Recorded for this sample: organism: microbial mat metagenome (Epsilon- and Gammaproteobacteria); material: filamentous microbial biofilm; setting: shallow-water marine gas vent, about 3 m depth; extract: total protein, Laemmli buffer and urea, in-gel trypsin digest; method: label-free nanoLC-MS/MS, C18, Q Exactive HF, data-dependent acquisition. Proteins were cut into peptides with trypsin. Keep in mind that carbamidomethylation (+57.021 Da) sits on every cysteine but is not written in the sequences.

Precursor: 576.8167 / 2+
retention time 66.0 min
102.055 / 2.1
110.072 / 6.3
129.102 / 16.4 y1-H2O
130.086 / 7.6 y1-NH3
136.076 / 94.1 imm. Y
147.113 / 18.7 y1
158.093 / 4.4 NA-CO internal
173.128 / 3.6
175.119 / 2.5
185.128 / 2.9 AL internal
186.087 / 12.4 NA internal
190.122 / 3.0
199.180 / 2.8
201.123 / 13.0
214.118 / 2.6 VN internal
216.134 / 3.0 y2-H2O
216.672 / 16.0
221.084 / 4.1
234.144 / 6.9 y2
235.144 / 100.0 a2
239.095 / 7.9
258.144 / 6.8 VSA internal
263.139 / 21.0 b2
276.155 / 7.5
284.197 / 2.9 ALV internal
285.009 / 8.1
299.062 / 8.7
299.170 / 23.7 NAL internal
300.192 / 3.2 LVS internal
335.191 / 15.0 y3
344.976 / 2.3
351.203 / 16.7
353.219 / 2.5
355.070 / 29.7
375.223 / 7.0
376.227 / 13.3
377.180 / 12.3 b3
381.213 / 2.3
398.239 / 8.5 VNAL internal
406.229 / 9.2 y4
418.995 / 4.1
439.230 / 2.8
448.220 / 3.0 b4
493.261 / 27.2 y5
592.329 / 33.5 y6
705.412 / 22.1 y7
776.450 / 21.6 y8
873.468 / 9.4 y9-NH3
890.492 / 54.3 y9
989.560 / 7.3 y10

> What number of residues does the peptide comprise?
11 residues.

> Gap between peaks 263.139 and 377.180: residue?
A residue mass of 114.043, that of asparagine (N), matches the observed gap of 114.041.

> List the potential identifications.
YVNALVSATSK
Certainty: firm